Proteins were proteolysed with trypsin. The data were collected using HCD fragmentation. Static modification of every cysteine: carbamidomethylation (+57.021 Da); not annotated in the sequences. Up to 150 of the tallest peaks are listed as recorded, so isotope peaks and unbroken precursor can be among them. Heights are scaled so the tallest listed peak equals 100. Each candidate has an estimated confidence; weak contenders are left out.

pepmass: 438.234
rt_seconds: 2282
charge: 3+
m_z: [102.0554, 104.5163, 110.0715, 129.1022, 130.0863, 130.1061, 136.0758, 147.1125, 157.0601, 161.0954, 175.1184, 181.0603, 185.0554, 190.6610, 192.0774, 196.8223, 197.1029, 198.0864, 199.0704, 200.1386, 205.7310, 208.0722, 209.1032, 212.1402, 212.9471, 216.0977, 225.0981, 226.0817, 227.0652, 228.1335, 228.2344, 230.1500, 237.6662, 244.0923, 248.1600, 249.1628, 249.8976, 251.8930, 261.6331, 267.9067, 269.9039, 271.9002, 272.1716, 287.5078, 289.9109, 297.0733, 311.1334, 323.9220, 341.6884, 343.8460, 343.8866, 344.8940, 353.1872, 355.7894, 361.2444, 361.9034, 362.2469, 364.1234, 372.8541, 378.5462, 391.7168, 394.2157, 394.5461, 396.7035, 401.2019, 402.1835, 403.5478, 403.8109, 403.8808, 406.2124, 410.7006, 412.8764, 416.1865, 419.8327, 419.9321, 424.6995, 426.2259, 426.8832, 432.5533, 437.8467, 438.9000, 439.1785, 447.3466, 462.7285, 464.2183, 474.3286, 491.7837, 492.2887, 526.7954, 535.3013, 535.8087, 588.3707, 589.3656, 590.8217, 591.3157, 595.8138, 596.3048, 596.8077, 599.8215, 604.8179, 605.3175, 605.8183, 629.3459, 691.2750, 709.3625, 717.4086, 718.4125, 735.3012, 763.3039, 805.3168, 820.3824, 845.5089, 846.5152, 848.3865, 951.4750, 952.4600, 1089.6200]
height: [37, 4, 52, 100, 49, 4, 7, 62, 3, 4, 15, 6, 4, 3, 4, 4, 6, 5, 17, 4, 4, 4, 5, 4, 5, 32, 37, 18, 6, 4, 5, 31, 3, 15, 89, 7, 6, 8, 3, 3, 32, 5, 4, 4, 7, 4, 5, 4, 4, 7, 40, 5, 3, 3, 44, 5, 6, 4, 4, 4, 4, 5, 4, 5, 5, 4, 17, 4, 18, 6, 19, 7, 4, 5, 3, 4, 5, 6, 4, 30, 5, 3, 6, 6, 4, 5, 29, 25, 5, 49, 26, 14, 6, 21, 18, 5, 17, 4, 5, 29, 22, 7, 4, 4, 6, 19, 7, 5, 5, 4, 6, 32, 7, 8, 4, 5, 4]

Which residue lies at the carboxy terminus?
Lysine (K).

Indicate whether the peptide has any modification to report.
No reportable modification.

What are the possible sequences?
1) NESHKENIITK [confident]

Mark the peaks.
Imm-E: 102.0554
Imm-H: 110.0715
y1-H2O: 129.1022
y1-NH3: 130.0863
y1-H2O M+1: 130.1061
y1: 147.1125
int(SH-CO): 197.1029
int(NI-CO): 200.1386
a2: 216.0977
int(SH): 225.0981
b2-H2O: 226.0817
b2-NH3: 227.0652
int(NI): 228.1335
y2-H2O: 230.1500
y4^2: 237.6662
b2: 244.0923
y2: 248.1600
y2 M+1: 249.1628
y3: 361.2444
y3 M+1: 362.2469
precursor-NH3^3: 432.5533
y4: 474.3286
y8^2: 491.7837
y8^2 M+1: 492.2887
y9-NH3^2: 526.7954
y9^2: 535.3013
y5: 588.3707
y10-H2O^2: 590.8217
y10-NH3^2: 591.3157
y10^2: 599.8215
y6: 717.4086
y6 M+1: 718.4125
y7: 845.5089
y7 M+1: 846.5152

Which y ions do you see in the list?
y1, y2, y3, y4, y5, y6, y7, y8, y9 and y10.

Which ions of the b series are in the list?
b2.